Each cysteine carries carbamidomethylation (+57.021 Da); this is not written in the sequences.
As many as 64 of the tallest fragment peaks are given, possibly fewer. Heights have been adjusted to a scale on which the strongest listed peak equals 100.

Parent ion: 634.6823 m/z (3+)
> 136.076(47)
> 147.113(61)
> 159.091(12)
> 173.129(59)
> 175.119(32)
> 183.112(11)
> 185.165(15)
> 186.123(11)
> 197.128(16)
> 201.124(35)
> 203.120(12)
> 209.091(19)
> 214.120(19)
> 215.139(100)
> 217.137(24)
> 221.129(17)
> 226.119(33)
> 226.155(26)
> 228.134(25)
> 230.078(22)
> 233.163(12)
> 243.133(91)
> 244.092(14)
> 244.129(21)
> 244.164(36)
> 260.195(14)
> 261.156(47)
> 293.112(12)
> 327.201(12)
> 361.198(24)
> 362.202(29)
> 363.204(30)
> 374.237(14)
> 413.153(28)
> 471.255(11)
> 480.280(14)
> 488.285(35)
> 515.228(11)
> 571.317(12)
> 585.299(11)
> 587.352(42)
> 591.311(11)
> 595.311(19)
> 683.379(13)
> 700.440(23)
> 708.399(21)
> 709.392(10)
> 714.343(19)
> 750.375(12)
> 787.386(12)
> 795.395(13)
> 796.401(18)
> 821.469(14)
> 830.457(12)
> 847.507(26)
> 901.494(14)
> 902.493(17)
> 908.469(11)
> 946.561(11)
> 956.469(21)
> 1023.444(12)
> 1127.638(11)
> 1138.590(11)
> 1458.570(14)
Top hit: LEVNENKEVFLVNLNK
Probability: 99%
Mods: none | Mass error: -0.4 ppm | Cleavages seen: 10 of 15 | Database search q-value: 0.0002 | Taxon: Dreissena polymorpha | Precursor neutral mass: 1901.025 Da | Residues the ladder does not order: L1-E2, V3-E5, N6-E8
Peak assignments:
* 215.14 = a2
* 243.13 = b2
* 147.11 = y1
* 261.16 = y2
* 587.35 = y5
* 488.29 = y4
* 847.51 = y7
* 700.44 = y6
* 956.47 = b8
* 244.13 = y2-NH3
* 374.24 = y3
* 830.46 = y14++
* 327.20 = int. LVN
* 585.30 = b5
* 946.56 = y8
* 471.26 = y4-NH3

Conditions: The analysed material came from Dreissena polymorpha. Digestion was done with trypsin. The mass spectrometer used for acquisition was Q Exactive.